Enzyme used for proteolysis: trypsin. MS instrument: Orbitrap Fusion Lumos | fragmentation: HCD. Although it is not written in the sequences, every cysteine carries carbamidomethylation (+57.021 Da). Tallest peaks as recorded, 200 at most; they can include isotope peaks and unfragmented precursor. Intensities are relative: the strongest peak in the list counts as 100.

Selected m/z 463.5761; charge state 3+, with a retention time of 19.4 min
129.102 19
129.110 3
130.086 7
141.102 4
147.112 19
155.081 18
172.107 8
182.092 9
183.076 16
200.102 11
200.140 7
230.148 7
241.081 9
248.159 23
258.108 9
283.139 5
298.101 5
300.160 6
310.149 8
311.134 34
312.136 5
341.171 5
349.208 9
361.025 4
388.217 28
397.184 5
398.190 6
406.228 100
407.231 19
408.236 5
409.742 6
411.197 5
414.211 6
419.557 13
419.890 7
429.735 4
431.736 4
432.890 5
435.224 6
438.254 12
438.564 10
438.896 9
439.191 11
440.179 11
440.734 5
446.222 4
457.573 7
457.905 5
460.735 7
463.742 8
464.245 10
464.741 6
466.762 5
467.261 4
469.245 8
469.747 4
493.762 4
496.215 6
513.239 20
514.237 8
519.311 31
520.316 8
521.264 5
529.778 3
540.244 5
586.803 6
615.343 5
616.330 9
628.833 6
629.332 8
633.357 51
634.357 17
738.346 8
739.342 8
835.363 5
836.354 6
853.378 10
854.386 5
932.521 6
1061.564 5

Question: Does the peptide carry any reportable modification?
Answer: Yes, modified as follows: a diglycine remnant of ubiquitin on K6.

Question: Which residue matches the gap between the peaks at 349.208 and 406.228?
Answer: Between the peaks lies a gap of 57.020, matching glycine (G), for which the residue mass is 57.021.

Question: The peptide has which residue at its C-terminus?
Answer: K = lysine.

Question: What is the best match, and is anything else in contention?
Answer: QAQEGK[GG]NIGTTK
How sure: 99%
Also possible: none close

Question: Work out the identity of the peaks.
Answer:
| m/z | ion |
|---|---|
| 129.102 | y1-18 |
| 130.086 | y1-17 |
| 147.112 | y1 |
| 172.107 | a2 |
| 182.092 | b2-18 |
| 183.076 | b2-17 |
| 200.102 | b2 |
| 230.148 | y2-18 |
| 248.159 | y2 |
| 258.108 | int QE |
| 310.149 | b3-18 |
| 311.134 | b3-17 |
| 312.136 | b3-17 M+1 |
| 349.208 | y3 |
| 388.217 | y4-18 |
| 406.228 | y4 |
| 407.231 | y4 M+1 |
| 408.236 | y4 M+2 |
| 414.211 | int GK[GG]N |
| 429.735 | y7-17^2 |
| 438.254 | y7^2 |
| 439.191 | b4-18 |
| 440.179 | b4-17 |
| 457.573 | precursor-18^3 |
| 457.905 | precursor-18^3 M+1 |
| 466.762 | y8^2 |
| 467.261 | y8^2 M+1 |
| 496.215 | b5-18 |
| 519.311 | y5 |
| 520.316 | y5 M+1 |
| 586.803 | y10-17^2 |
| 615.343 | y6-18 |
| 616.330 | y6-17 |
| 633.357 | y6 |
| 634.357 | y6 M+1 |
| 738.346 | b6-18 |
| 853.378 | b7-17 |
| 854.386 | b7-17 M+1 |
| 932.521 | y8 |
| 1061.564 | y9 |